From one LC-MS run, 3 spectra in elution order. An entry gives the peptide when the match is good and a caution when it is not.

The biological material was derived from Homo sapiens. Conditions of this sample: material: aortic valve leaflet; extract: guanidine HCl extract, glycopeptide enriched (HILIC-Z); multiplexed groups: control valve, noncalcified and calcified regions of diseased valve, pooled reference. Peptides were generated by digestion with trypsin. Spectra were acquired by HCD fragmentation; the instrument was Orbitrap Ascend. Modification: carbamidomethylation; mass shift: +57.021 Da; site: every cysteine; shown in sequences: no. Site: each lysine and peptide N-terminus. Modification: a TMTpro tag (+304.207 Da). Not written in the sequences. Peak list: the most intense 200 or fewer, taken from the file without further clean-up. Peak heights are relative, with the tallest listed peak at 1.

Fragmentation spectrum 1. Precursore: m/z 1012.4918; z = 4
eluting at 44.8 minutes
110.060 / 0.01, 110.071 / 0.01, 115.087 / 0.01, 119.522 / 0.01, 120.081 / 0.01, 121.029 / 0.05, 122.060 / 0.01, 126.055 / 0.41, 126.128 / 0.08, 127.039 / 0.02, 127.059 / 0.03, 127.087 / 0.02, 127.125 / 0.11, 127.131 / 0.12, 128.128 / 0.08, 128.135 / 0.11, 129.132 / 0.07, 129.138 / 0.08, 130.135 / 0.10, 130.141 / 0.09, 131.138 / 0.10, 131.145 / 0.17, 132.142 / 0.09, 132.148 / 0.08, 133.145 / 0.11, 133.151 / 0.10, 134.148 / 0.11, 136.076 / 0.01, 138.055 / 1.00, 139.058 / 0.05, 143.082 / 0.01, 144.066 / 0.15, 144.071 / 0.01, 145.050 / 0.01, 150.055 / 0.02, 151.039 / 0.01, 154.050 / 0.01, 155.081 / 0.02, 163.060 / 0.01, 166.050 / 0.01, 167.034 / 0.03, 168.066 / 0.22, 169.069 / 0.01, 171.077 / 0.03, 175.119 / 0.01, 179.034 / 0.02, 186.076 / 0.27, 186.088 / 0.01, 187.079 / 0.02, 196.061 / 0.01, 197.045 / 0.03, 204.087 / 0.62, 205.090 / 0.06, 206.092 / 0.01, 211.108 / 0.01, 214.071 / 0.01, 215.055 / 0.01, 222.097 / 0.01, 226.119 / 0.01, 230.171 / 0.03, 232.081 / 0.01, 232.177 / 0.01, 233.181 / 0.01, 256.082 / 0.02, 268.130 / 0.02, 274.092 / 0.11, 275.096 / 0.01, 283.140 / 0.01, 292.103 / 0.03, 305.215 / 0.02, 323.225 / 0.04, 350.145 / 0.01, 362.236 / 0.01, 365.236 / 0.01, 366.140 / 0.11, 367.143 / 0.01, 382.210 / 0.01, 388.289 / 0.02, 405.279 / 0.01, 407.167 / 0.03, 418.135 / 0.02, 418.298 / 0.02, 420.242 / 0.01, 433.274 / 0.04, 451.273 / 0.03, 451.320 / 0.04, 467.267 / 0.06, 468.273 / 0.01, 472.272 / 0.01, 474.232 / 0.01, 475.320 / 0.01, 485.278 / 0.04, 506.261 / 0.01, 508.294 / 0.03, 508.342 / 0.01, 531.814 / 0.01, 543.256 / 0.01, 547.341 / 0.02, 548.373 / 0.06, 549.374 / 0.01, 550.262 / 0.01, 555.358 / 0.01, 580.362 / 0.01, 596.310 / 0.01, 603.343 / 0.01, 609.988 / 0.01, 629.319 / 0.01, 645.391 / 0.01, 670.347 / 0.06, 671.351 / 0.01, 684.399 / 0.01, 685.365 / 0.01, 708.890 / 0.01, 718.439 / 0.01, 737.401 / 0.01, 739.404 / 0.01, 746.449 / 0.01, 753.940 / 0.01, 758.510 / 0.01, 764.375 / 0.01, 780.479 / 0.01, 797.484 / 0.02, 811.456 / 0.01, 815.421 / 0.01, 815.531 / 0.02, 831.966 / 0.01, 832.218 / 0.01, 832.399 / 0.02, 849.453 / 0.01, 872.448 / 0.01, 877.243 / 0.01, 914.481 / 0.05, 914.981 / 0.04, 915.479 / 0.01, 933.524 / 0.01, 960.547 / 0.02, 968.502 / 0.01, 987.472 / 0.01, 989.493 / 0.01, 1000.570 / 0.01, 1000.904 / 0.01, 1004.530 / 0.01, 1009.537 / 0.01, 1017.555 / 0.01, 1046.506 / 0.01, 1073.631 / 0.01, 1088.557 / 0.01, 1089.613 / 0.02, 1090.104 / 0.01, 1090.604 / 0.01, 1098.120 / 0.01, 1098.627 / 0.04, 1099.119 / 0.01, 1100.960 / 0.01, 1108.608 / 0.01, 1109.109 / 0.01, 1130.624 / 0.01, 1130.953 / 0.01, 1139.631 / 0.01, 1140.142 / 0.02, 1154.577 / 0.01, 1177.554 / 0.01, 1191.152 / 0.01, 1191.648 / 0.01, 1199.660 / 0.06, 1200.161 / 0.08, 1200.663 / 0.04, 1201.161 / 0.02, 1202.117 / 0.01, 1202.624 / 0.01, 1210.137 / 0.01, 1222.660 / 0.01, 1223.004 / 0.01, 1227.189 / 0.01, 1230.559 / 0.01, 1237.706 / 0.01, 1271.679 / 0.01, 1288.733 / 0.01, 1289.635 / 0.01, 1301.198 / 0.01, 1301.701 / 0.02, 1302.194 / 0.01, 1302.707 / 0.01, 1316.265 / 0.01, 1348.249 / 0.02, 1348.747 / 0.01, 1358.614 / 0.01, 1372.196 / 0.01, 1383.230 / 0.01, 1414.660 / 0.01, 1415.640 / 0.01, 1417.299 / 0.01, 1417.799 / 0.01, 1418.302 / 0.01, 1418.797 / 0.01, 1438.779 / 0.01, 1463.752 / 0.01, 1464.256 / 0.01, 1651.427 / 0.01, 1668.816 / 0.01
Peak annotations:
451.320: y1
580.362: y2
418.298: b1
547.341: b2
684.399: b3
797.484: b4
960.547: b5
138.055: HexNAc fragment oxonium
144.066: HexNAc fragment oxonium
168.066: HexNAc-2H2O oxonium
186.076: HexNAc-H2O oxonium
204.087: HexNAc oxonium
366.140: HexHexNAc oxonium
1098.120: Y0^2
1199.660: Y1^2
1301.198: Y2^2
543.256: int EHLY
136.076: Y immonium
305.215: whole tag
126.128: reporter
127.125: reporter
127.131: reporter
128.128: reporter
128.135: reporter
129.132: reporter
129.138: reporter
130.135: reporter
130.141: reporter
131.138: reporter
131.145: reporter
132.142: reporter
132.148: reporter
133.145: reporter
133.151: reporter
134.148: reporter
139.058: HexNAc fragment oxonium iso1
169.069: HexNAc-2H2O oxonium iso1
187.079: HexNAc-H2O oxonium iso1
205.090: HexNAc oxonium iso1
206.092: HexNAc oxonium iso2
367.143: HexHexNAc oxonium iso1
1200.161: Y1^2 iso1
1200.663: Y1^2 iso2
1201.161: Y1^2 iso3
1301.701: Y2^2 iso1
1302.194: Y2^2 iso2
1302.707: Y2^2 iso3
Leading candidate: LEHLYLNNNSIEK with an N-glycan of about 1851 Da, composition not settled, taking the precursor as the M+1 isotope peak
Confidence: 0.90

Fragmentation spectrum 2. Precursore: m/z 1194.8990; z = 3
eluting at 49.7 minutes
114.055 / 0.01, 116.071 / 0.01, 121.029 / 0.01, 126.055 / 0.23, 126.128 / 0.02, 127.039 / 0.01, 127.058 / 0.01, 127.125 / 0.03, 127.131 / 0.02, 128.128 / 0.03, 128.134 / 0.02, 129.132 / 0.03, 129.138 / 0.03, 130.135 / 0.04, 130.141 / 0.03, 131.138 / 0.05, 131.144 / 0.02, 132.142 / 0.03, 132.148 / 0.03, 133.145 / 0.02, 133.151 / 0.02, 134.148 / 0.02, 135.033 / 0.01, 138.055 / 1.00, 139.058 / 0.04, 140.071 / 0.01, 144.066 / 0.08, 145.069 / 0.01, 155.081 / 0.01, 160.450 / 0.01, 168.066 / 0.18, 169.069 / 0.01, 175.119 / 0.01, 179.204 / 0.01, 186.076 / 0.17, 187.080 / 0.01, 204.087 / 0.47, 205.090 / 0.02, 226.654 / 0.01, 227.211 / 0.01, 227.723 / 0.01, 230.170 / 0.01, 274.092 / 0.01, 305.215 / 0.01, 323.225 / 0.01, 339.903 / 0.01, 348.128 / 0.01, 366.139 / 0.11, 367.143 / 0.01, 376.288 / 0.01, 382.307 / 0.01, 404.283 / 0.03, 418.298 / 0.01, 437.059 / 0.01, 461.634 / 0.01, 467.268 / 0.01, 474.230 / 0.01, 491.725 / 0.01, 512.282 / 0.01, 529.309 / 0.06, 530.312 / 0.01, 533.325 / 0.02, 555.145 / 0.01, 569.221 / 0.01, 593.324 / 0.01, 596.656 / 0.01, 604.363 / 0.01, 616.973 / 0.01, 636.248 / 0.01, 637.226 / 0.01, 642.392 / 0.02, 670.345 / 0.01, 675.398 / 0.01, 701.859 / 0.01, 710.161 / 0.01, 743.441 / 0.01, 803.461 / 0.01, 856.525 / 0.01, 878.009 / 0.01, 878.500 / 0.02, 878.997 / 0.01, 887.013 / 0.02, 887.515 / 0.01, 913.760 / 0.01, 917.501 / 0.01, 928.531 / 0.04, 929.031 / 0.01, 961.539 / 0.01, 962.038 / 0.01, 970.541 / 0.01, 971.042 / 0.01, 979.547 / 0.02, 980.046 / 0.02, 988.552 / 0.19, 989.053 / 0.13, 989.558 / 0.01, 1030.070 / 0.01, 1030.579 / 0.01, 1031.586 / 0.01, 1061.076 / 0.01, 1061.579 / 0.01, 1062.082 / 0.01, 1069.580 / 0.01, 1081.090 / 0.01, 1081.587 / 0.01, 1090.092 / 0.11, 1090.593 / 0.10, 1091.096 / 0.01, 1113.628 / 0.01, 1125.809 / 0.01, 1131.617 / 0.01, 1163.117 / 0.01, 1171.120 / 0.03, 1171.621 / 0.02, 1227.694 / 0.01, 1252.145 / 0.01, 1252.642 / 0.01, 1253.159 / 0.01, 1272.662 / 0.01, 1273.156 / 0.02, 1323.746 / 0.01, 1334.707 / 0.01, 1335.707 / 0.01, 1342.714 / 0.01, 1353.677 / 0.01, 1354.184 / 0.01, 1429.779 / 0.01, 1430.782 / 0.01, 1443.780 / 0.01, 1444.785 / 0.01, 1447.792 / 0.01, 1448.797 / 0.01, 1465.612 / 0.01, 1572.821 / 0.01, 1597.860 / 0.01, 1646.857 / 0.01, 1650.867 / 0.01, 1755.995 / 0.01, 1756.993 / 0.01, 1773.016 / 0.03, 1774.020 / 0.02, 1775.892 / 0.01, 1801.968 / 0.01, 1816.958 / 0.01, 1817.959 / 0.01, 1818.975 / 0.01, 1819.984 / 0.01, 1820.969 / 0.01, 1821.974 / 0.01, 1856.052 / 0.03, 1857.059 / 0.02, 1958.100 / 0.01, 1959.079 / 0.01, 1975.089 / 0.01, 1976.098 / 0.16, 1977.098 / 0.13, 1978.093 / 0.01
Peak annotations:
175.119: y1
529.309: y5
642.392: y6
743.441: y7
404.283: b1
533.325: b2
604.363: b3
1030.579: b7
138.055: HexNAc fragment oxonium
144.066: HexNAc fragment oxonium
168.066: HexNAc-2H2O oxonium
186.076: HexNAc-H2O oxonium
204.087: HexNAc oxonium
366.139: HexHexNAc oxonium
887.013: Y0^2
988.552: Y1^2
1090.092: Y2^2
1171.120: Y3^2
1252.145: Y4^2
1773.016: Y0
1976.098: Y1
155.081: int PG
305.215: whole tag
126.128: reporter
127.125: reporter
127.131: reporter
128.128: reporter
128.134: reporter
129.132: reporter
129.138: reporter
130.135: reporter
130.141: reporter
131.138: reporter
131.144: reporter
132.142: reporter
132.148: reporter
133.145: reporter
133.151: reporter
134.148: reporter
139.058: HexNAc fragment oxonium iso1
145.069: HexNAc fragment oxonium iso1
169.069: HexNAc-2H2O oxonium iso1
187.080: HexNAc-H2O oxonium iso1
205.090: HexNAc oxonium iso1
367.143: HexHexNAc oxonium iso1
530.312: y5 iso1
887.515: Y0^2 iso1
989.053: Y1^2 iso1
989.558: Y1^2 iso2
1031.586: b7 iso1
1090.593: Y2^2 iso1
1091.096: Y2^2 iso2
1171.621: Y3^2 iso1
1252.642: Y4^2 iso1
1774.020: Y0 iso1
1977.098: Y1 iso1
1978.093: Y1 iso2
Leading candidate: VEAAQNLTLPGSLR plus an N-glycan near 1810 Da; its composition is open
Confidence: 0.90

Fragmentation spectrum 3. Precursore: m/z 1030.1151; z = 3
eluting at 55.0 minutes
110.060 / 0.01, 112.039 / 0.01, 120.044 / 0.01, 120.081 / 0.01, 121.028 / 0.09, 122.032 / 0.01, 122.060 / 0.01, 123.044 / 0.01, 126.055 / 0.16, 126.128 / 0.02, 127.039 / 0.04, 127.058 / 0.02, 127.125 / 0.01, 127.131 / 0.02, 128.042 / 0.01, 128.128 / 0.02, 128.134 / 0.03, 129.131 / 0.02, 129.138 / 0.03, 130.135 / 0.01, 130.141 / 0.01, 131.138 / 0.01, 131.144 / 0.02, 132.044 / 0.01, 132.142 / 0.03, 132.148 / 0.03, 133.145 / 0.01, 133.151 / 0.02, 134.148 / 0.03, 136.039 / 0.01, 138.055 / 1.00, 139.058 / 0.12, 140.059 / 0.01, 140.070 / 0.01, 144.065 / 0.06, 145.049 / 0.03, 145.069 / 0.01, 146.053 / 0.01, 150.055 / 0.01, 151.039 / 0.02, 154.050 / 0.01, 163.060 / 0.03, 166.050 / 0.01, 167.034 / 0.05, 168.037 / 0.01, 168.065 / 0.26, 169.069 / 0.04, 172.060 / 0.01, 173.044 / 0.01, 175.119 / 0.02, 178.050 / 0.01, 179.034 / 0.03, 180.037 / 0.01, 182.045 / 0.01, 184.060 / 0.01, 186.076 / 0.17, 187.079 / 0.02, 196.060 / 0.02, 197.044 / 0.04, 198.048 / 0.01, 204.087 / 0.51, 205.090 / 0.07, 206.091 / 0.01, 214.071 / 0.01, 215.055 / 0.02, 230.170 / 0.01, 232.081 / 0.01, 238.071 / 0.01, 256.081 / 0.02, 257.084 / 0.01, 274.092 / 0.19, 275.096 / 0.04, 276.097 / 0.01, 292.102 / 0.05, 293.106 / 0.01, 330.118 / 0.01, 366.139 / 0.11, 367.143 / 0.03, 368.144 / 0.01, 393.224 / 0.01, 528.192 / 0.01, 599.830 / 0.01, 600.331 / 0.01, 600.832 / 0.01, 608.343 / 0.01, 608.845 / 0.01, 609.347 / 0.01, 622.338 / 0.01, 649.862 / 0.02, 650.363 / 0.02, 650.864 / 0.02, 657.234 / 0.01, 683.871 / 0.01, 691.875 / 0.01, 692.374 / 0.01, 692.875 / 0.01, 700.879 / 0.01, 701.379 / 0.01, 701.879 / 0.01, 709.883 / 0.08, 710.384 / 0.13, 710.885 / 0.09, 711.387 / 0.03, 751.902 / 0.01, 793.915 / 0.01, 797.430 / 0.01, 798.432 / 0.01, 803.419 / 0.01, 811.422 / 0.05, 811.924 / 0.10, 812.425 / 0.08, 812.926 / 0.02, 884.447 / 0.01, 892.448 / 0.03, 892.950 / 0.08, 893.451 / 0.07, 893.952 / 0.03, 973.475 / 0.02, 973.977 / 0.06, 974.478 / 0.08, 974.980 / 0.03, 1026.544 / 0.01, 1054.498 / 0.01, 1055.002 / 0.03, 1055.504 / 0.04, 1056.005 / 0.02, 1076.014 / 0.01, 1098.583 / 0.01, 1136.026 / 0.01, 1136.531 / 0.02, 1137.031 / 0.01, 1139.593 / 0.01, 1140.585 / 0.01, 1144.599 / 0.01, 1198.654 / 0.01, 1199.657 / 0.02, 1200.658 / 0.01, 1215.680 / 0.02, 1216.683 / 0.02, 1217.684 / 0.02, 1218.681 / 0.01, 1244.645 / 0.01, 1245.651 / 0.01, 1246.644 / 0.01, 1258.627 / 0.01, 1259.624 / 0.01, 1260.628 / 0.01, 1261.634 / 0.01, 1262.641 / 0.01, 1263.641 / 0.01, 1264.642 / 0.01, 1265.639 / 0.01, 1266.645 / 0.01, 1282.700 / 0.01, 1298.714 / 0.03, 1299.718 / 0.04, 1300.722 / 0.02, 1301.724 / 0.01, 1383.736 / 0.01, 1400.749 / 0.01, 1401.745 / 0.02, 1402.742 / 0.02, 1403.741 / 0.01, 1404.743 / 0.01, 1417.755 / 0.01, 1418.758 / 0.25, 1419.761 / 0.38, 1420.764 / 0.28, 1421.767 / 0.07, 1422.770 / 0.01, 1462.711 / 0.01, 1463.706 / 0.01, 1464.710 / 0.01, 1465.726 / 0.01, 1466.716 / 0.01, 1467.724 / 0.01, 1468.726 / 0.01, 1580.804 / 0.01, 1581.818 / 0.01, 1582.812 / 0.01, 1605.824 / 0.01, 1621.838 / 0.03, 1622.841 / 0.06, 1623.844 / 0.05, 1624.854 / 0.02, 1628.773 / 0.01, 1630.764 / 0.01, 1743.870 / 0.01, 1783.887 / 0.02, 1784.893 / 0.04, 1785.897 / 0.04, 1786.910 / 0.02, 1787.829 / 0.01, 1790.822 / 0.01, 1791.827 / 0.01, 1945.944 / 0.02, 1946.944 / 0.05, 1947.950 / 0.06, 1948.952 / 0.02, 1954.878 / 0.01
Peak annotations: none made
Leading candidate: no confident match